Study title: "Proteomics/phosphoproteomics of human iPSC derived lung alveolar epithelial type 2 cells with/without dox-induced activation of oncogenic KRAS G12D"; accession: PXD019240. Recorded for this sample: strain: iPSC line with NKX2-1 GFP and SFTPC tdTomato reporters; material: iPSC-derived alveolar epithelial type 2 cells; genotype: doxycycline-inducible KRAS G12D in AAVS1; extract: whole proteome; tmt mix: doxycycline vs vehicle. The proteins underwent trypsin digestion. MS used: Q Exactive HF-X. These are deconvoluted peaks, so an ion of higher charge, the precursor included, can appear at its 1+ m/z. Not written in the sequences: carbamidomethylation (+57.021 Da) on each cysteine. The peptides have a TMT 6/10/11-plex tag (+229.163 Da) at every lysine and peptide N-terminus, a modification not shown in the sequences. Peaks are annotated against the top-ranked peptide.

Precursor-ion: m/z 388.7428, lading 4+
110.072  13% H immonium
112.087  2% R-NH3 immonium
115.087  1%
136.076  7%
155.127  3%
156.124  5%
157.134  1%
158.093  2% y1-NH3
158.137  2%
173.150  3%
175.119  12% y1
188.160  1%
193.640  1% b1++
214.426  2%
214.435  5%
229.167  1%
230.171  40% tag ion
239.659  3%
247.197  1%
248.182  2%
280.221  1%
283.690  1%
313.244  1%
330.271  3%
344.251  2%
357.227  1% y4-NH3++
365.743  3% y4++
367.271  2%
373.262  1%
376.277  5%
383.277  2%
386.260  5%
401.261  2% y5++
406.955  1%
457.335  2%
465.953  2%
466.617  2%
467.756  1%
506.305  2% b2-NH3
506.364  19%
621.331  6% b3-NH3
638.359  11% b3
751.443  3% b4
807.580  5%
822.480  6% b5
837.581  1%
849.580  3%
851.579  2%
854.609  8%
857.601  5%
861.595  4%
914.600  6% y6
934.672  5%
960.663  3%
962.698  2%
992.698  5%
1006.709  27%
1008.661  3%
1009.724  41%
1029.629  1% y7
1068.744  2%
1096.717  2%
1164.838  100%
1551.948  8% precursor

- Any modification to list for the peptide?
  No modification to report.

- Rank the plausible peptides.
  RHDLAPTKR
Confidence: firm
Other contenders: n/a